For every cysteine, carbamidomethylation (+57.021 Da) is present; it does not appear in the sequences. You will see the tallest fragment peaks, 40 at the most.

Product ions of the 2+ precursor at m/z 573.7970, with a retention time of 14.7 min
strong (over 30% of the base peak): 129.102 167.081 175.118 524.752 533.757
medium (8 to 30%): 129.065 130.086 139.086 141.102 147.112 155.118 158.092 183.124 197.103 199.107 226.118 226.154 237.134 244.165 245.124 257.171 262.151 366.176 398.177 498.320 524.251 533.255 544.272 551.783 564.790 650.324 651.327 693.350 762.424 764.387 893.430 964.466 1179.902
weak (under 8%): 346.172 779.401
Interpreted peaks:
- y_1 +R, 175.118
- y_2 +S, 262.151
- y_7, 693.350
- y_8 +A, 764.387
- y_9 +E, 893.430
- y_10 +A, 964.466
- b_1 +(+26)-R, 183.124
- y_1-NH3, 158.092
- y_2-NH3, 245.124
- y_3-NH3, 346.172
- b_2-NH3, 237.134
- b_3-NH3, 366.176
- prec-H2O(2+), 564.790
Match: (+26)-RAEATAASTSR
Probability: 0.90
Close rivals: none in contention
Calculated monoisotopic mass: 1145.5789 Da; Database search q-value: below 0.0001; From protein: Synaptosomal-associated protein 29 (SNAP29, O95721); Location: 52-62; Measured neutral mass: 1145.579 Da

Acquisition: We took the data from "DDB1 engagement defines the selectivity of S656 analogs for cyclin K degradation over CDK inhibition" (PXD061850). The origin of the sample is Homo sapiens. The sample: strain: OCI-AML5; material: cells. The digestion used trypsin. MS instrument: Q Exactive HF | fragmentation: HCD.